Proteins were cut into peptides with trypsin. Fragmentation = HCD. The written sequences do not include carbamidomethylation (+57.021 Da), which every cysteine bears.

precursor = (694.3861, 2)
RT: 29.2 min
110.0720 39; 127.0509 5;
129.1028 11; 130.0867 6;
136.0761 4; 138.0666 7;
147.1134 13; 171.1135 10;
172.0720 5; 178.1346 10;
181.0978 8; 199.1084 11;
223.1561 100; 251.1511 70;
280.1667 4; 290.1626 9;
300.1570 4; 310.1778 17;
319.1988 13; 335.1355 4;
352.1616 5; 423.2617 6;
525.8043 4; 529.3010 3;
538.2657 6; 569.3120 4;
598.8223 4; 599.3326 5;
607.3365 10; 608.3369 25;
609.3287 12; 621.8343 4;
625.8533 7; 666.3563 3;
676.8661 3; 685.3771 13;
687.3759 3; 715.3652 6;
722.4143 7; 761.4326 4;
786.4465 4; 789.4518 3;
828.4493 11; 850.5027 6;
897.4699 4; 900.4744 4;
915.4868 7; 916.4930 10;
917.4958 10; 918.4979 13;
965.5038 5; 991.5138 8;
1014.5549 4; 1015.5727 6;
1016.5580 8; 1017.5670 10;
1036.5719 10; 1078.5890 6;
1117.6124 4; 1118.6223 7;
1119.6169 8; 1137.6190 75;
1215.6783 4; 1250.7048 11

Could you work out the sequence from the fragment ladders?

The 2+ precursor ion, m/z 694.3861, has neutral mass 1386.758 Da.

Stepping through the y ions from the C-terminus, beginning from water plus a proton (19.018):
y1 147.1134: +128.0956 = K
y2 310.1778: +163.0644 = Y
y3 423.2617: +113.0839 = L/I
y(n) 609.3287: +186.0670 = perhaps W, or A + D, or E + G (order unknown)
y(n) 722.4143: +113.0856 = L/I
y(n) 850.5027: +128.0884 = K
y(n) 1036.5719: +186.0692 = perhaps W, or A + D, or E + G (order unknown)
y(n) 1137.6190: +101.0471 = T
y(n) 1250.7048: +113.0858 = L/I
Remainder from the last y ion to MH+: 137.06 = H

Series: b; read from: N-terminus; start: a proton (1.007):
b2 251.1511: +250.1438 = perhaps H + L/I (order unknown)
b(n) 538.2657: +287.1146 = perhaps T + W (order unknown)
b(n) 666.3563: +128.0906 = K
b(n) 965.5038: +299.1475 = perhaps L/I + W (order unknown)
b(n) 1078.5890: +113.0852 = L/I
From the last b ion to the whole peptide (MH+, less water): 291.17 = perhaps K + Y (order unknown)

These steps get as far as HLT[186.0692]KL[186.0670]LYK, leaving the gaps open. Leu and Ile weigh the same, so both are written L.

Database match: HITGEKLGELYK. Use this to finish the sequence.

Gap 186.0692 -> GE (186.064)
Gap 186.0670 -> GE (186.064)
Its calculated mass is 1386.751 Da, and the precursor gives 1386.758.

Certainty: 0.99
What each peak is: 110.0720 imm H; 129.1028 y_1-18; 130.0867 y_1-17; 136.0761 imm Y; 147.1134 y_1; 171.1135 int(LG); 223.1561 a_2; 251.1511 b_2; 300.1570 int(LGE); 310.1778 y_2; 423.2617 y_3; 538.2657 b_5; 569.3120 y_10^2; 609.3287 y_5; 625.8533 y_11^2; 666.3563 b_6; 685.3771 parent-18^2; 722.4143 y_6; 761.4326 b_7-18; 850.5027 y_7; 965.5038 b_9; 1036.5719 y_9; 1078.5890 b_10; 1119.6169 y_10-18; 1137.6190 y_10; 1250.7048 y_11